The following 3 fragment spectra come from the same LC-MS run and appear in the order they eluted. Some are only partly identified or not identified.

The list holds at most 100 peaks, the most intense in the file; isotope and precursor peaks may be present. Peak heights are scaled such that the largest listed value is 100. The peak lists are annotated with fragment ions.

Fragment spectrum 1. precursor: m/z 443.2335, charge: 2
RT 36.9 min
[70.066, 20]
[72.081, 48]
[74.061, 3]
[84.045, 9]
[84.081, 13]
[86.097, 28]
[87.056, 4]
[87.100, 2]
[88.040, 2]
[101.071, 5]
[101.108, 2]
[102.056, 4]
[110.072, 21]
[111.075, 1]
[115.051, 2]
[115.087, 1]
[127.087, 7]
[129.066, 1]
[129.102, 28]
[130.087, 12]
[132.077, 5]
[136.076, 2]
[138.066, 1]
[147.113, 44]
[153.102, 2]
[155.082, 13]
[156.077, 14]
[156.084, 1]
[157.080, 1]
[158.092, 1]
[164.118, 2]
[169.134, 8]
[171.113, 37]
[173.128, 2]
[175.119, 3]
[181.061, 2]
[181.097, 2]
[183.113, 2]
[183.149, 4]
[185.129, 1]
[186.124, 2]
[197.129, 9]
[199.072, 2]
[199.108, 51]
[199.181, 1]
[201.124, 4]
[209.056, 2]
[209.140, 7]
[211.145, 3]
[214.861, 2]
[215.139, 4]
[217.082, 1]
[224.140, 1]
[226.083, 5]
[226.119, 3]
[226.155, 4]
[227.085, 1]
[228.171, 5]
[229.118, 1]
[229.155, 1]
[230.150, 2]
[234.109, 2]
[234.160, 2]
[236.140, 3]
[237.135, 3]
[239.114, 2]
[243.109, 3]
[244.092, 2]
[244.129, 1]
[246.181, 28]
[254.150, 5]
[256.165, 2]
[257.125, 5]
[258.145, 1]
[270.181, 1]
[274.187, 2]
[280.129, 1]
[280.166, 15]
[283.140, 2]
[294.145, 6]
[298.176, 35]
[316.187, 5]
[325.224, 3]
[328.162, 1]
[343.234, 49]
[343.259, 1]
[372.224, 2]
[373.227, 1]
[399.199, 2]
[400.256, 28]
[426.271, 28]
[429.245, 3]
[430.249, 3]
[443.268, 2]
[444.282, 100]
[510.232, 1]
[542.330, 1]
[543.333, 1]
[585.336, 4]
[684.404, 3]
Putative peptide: unidentified
Measured neutral mass: 884.452 Da

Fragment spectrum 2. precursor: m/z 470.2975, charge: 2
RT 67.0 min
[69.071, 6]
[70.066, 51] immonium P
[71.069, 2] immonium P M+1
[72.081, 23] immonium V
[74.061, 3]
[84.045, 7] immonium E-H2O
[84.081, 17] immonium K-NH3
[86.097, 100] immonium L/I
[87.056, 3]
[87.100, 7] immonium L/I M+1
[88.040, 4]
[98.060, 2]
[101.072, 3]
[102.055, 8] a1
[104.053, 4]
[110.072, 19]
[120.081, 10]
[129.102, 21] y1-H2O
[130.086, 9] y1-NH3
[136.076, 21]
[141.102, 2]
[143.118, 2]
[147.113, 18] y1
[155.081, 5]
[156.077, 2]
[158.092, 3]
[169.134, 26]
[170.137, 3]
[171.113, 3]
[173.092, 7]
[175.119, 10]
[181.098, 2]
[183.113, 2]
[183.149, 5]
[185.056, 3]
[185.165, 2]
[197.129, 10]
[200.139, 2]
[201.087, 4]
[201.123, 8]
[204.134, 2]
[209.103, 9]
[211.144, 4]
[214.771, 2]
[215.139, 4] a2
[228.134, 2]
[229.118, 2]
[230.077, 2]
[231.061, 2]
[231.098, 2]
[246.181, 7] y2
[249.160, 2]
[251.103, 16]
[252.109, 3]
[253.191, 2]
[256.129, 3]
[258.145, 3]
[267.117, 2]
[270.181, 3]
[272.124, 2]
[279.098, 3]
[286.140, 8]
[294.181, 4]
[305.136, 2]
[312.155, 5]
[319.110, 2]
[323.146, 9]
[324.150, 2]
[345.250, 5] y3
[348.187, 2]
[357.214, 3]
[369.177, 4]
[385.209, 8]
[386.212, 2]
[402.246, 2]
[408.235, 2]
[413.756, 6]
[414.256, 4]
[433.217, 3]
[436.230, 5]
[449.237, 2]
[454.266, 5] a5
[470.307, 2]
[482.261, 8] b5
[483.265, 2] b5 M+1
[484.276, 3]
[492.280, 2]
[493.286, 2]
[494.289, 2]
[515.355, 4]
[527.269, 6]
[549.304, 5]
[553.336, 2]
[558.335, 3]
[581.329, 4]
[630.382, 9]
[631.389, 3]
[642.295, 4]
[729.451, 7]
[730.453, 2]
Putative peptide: EIPAALVVK
Reliability: 0.25
Measured neutral mass: 938.580 Da

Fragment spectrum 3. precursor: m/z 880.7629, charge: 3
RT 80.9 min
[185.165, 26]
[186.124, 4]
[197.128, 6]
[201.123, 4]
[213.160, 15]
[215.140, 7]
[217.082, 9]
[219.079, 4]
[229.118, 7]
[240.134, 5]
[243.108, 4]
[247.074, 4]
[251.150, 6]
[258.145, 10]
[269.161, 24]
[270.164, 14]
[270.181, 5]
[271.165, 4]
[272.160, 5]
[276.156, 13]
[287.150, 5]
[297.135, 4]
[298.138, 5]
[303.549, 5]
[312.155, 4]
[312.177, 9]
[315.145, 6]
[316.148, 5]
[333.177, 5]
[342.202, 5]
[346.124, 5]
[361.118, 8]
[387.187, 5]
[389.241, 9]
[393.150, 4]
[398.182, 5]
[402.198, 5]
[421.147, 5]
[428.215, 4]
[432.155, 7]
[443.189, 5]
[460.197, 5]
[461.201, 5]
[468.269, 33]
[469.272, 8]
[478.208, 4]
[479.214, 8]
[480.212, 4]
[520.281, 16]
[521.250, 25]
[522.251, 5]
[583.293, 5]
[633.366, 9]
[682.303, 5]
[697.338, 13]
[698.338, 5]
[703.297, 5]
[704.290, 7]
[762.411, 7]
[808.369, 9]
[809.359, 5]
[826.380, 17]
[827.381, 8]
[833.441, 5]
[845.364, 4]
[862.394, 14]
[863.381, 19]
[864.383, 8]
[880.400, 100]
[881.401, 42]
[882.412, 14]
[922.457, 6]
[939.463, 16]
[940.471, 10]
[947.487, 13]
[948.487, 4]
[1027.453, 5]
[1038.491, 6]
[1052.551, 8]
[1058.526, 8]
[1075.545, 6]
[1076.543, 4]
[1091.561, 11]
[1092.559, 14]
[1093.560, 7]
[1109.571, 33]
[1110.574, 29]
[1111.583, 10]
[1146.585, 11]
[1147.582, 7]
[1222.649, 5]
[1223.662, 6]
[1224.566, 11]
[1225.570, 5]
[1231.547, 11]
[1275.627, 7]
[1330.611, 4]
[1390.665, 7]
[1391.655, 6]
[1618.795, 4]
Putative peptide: unidentified
Measured neutral mass: 2639.267 Da

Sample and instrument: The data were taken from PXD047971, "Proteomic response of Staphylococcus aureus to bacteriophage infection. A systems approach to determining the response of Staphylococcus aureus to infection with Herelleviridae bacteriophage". Sample source (organism): Staphylococcus aureus. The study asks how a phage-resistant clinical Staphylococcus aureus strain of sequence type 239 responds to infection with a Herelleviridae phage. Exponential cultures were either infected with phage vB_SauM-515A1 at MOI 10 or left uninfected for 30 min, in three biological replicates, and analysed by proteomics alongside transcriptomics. Sample conditions: strain: SA191REV (sequence type 239); material: cells; medium: LB. Protease: trypsin. Acquisition was done on Q Exactive HF.